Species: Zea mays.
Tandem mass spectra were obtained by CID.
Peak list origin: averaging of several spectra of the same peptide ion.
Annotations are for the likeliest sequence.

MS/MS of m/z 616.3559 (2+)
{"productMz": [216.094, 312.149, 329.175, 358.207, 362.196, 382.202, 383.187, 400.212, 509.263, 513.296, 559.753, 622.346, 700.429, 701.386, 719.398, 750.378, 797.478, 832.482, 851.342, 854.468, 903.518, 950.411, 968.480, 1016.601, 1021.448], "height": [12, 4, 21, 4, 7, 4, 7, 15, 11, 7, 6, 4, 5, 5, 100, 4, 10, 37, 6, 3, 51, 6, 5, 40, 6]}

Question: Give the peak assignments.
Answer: 362.196 y4 | 509.263 y5 +F | 622.346 y6 +I | 719.398 y7 +P | 832.482 y8 +L | 903.518 y9 +A | 1016.601 y10 +L | 216.094 b2 +SQ | 329.175 b3 +L | 400.212 b4 +A | 513.296 b5 +L | 701.386 y7-18 | 312.149 b3-17 | 382.202 b4-18 | 383.187 b4-17 | 358.207 internal PIF

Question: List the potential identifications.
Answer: SQLALPIFTGGK
Probability correct: 0.99